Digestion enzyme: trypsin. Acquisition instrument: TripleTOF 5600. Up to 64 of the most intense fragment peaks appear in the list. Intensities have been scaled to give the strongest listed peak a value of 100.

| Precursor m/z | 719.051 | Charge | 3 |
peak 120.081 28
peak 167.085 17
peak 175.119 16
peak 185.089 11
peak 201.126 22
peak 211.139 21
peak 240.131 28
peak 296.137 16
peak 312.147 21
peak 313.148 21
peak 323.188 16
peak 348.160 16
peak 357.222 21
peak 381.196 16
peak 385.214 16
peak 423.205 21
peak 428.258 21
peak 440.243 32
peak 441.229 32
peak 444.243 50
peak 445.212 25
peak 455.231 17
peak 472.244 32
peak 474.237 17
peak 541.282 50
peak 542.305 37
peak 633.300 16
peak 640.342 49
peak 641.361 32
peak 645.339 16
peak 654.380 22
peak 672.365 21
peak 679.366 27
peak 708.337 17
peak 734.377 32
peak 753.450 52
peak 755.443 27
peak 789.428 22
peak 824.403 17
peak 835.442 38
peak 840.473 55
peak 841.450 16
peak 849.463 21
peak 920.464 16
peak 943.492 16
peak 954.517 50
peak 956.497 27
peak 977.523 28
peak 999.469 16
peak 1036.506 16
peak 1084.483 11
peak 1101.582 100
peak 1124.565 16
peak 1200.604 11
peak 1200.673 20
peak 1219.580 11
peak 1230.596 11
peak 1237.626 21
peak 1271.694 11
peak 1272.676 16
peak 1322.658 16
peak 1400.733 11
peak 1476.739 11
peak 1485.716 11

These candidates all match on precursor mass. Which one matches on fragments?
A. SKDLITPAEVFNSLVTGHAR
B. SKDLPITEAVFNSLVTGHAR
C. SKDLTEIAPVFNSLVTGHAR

The peptide is SKDLPITEAVFNSLVTGHAR (B). Matching the b and y ions to the spectrum gives 11 for A, 13 for B and 9 for C.

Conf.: 99%
Identified fragments:
mz,ion
120.08,immonium F
175.12,y1
296.14,TGH internal
313.15,b3-H2O
423.21,y4-NH3
440.24,y4
444.24,b4
541.28,y5
640.34,y6
654.38,b6
753.45,y7
755.44,b7
840.47,y8
849.46,b16-H2O 2+
954.52,y9
1101.58,y10
1271.69,y12
1400.73,y13